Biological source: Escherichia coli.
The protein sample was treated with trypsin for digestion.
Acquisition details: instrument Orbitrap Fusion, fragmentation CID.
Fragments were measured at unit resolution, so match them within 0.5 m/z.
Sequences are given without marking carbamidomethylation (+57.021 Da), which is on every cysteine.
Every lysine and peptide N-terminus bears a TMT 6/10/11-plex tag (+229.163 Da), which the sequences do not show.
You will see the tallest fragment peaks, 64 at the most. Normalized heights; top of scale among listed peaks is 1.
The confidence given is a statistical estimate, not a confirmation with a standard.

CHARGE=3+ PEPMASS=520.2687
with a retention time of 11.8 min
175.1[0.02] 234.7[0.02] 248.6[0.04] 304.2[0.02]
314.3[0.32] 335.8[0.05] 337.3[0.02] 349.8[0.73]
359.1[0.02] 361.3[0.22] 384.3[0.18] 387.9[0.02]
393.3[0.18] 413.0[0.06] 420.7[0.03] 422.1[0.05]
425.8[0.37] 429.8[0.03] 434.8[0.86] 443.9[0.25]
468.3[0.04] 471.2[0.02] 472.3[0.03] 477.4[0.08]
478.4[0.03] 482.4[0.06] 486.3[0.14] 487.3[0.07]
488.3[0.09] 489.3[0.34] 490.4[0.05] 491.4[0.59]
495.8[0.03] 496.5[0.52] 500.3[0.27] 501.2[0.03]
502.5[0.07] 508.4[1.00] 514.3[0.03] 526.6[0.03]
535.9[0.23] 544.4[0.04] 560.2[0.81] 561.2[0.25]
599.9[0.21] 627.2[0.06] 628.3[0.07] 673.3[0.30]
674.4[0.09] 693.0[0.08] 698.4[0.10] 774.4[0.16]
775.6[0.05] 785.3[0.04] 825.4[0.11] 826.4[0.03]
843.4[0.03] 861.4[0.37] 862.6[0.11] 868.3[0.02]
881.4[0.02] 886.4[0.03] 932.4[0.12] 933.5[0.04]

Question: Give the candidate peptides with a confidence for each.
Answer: EHMASTLAQGER
Reliability: 99%

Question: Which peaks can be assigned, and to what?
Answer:
y1	175.1
y2	304.2
y3	361.3
y4	489.3
y5	560.2
y6	673.3
y6^2	337.3
y7	774.4
y7^2	387.9
y8	861.4
y9	932.4
b1	359.1
b2	496.5
b3	627.2
b3^2	314.3
b4	698.4
b4^2	349.8
b5	785.3
b5^2	393.3
b6	886.4
b6^2	443.9
b7^2	500.3
b8^2	535.9
b9^2	599.9
b10^2	628.3
b11^2	693.0
y4-H2O	471.2
b5-H2O^2	384.3
b6-H2O^2	434.8
b7-H2O^2	491.4
a2	468.3
y4 13C	490.4
y5 13C	561.2
y6 13C	674.4
y8 13C	862.6
y9 13C	933.5

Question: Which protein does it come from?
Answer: Integration host factor subunit beta (ihfB, P0A6Y3), residues 31 to 42.